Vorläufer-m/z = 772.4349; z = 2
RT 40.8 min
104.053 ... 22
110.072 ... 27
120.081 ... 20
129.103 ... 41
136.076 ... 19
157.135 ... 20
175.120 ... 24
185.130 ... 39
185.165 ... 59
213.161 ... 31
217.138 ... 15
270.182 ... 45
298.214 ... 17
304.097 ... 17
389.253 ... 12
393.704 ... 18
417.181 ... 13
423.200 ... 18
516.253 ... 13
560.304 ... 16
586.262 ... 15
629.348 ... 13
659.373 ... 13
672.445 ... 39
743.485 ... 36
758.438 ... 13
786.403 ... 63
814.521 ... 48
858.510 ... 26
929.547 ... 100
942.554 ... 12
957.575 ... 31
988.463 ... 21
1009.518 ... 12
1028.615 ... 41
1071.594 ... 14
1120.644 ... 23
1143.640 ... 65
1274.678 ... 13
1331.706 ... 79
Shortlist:
  VLGMDVDAAGLITLR	0.99
Formula: C67H118N18O21S
Calculated monoisotopic mass: 1542.8440 Da
Error: +7.3 ppm
Backbone bonds with an ion: 10 of 14
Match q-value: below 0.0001
Source protein: Dehydrogenase, FMN-dependent family (DVU_2784, Q727S1)
Organism: Nitratidesulfovibrio vulgaris
Ions assigned: 929.547 [y9] | 1331.706 [y13] | 1143.640 [y11] | 185.165 [a2] | 814.521 [y8] | 270.182 [b3] | 1028.615 [y10] | 672.445 [y6] | 743.485 [y7] | 213.161 [b2] | 175.120 [y1] | 104.053 [M immonium] | 304.097 [GMD internal] | 516.253 [b5] | 1274.678 [y12] | 417.181 [LGMD internal] | 389.253 [y3]
Probably mixed in: IALLENLAKEMVSDPEGVQEK [z=3] - 185.130 [b2] | 298.214 [b3] | 560.304 [y5] | 786.403 [y7] | 988.463 [y9]

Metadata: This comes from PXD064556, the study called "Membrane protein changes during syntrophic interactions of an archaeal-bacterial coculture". The study covers Nitratidesulfovibrio vulgaris str. Hildenborough and Methanococcus maripaludis S2. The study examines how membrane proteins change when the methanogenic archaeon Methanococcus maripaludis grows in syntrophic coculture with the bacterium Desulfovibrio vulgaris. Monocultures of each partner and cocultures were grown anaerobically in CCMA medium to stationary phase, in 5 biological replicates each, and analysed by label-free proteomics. Proteins were subjected to digestion with trypsin. Mass spectrometer Orbitrap Exploris 480, fragmentation HCD.